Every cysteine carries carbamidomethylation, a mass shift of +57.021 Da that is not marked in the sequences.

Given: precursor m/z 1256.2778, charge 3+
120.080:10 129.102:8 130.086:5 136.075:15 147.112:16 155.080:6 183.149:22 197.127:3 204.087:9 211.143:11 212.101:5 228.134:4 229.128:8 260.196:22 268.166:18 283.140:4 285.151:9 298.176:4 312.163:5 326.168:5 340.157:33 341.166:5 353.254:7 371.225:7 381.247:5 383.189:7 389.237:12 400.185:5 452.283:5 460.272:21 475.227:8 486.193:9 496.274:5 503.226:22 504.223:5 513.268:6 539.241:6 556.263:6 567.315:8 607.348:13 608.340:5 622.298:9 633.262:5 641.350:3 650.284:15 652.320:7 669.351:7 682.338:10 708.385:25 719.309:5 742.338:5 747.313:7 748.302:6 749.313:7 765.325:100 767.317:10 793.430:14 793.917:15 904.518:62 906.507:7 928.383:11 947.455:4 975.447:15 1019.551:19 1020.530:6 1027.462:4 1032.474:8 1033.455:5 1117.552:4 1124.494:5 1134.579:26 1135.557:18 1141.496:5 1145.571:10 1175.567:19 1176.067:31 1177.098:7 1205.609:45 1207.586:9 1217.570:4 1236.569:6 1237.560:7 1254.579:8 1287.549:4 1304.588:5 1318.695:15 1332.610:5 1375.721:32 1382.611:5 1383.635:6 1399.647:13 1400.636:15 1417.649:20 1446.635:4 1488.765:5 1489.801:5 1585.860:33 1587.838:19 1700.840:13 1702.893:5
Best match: INGLDGVGEGNDLYPGGQYFDPLGLADDPVTFAELK (99%)
Molecular formula: C170H252N40O57
Monoisotopic mass: 3765.8050 Da
Precursor error: +1.7 ppm
Matched intensity: 62%
Cleavages seen: 22 of 35
Protein match: Chlorophyll a-b binding protein 3, chloroplastic (LHCB3, Q9S7M0)
Location: 175-210
Protein's organism: Arabidopsis thaliana
Order not fixed by the main ion series: I1-N2, L4-D5, G6-V7, G8-D12, P15-F20, P29-V30
Interpreted peaks: 147.112 y1, 260.196 y2, 389.237 y3, 460.272 y4, 607.348 y5, 708.385 y6, 904.518 y8, 1019.551 y9, 1134.579 y10, 1205.609 y11, 1318.695 y12, 1375.721 y13, 1488.765 y14, 1585.860 y15, 793.430 y15^2+, 1700.840 y16, 1175.567 y22^2+, 228.134 b2, 285.151 b3, 513.268 b5, 669.351 b7, 1141.496 b12, 1254.579 b13, 1417.649 b14, 129.102 y1-H2O, 130.086 y1-NH3, 371.225 y3-H2O, 1117.552 y10-NH3, 652.320 b7-NH3, 1124.494 b12-NH3, 1236.569 b13-H2O, 1237.560 b13-NH3, 1399.647 b14-H2O, 1400.636 b14-NH3, 155.080 internal PG, 183.149 internal PL-CO, 197.127 internal PV, 211.143 internal PL, 212.101 internal PGG, 268.166 internal PLG, 298.176 internal PVT, 326.168 internal DPL, 340.157 internal PGGQ, 381.247 internal PLGL, 383.189 internal DPLG, 452.283 internal PLGLA, 503.226 internal PGGQY, 567.315 internal PLGLAD, 120.080 F immonium, 136.075 Y immonium, 1176.067 y22^2+ iso1

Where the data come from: Taxon: Arabidopsis thaliana. Conditions of this sample: strain: Col-0; material: seedling nuclei; time: 15-day-old seedlings; medium: MS medium with 1% sucrose; extract: nuclear protein extract. Proteins were digested with trypsin. Measured on Q Exactive Plus.